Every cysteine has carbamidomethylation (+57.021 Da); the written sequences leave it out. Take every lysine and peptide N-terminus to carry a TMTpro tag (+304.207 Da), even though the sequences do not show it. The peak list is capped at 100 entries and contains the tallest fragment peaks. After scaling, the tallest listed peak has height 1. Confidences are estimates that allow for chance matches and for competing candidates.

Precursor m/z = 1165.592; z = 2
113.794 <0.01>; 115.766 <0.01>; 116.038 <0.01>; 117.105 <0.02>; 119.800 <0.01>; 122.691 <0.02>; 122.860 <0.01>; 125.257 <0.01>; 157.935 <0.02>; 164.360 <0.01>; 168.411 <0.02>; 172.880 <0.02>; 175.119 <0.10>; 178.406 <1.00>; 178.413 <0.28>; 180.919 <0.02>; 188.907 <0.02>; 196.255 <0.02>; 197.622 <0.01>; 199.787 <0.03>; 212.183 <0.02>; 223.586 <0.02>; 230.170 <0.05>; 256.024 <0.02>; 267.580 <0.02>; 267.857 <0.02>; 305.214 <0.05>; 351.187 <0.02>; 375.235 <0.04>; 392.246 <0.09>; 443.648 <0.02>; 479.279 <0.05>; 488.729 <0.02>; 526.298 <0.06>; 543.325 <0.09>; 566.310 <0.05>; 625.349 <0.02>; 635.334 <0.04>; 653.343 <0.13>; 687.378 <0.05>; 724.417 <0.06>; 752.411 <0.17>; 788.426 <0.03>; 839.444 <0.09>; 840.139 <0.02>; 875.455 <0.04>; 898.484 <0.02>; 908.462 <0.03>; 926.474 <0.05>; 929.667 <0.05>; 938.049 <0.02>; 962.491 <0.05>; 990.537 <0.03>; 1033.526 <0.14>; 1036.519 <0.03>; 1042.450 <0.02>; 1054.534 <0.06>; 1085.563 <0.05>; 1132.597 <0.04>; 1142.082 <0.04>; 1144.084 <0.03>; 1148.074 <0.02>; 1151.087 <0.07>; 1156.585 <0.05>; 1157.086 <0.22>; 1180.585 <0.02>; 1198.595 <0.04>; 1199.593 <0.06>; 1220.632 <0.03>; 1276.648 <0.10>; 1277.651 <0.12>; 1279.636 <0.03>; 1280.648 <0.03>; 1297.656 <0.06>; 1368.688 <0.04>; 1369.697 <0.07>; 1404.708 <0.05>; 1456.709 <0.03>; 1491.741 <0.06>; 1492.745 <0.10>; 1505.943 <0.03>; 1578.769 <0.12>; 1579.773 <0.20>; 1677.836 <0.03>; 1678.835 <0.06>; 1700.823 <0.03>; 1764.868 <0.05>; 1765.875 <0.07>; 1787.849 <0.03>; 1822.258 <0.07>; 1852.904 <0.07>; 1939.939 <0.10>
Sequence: SSSSVSSQGSVASSTGSPASIR, probability 0.99
Mods: only the fixed ones | Share of listed intensity explained: 55% | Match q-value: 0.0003 | Protein match: Protein FAM83D (FAM83D, Q9H4H8) | Protein positions: 477-498 | Precursor neutral mass: 2329.169 Da
Interpreted peaks: 1157.086: parent-NH3++, 1579.773: y17 isotope, 752.411: b5, 1033.526: y11, 653.343: b4, 1578.769: y17, 1277.651: y14 isotope, 175.119: y1, 1276.648: y14, 1492.745: y16 isotope, 392.246: b1, 839.444: b6, 543.325: y5, 1765.875: y19 isotope, 724.417: a5, 1297.656: b11, 1491.741: y16, 1054.534: b8, 1678.835: y18 isotope, 526.298: y5-NH3, 1764.868: y19, 1404.708: y15, 687.378: y7, 1156.585: parent-H2O++, 962.491: y10, 305.214: cleaved tag, 479.279: b2, 926.474: b7, 566.310: b3, 1132.597: y12, 875.455: y9, 375.235: y3, 1198.595: b10, 1368.688: b12, 635.334: b4-H2O, 1280.648: b11-H2O isotope, 788.426: y8, 1677.836: y18, 1036.519: b8-H2O, 1700.823: b16, 1787.849: b17, 908.462: b7-H2O, 1279.636: b11-H2O, 625.349: a4, 1180.585: b10-H2O, 898.484: a7

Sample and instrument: The sample was sourced from Homo sapiens. The sample: strain: HCT116; material: cell lysate; extract: soluble fraction after 48-58 °C heat gradient; multiplexed treatments: water control, O-acetyl-ADP-ribose, ADP-ribose, nicotinamide, NAD, AMP (1 mM each). Proteolytic enzyme: trypsin. Data were collected with HCD fragmentation on Orbitrap Fusion Lumos.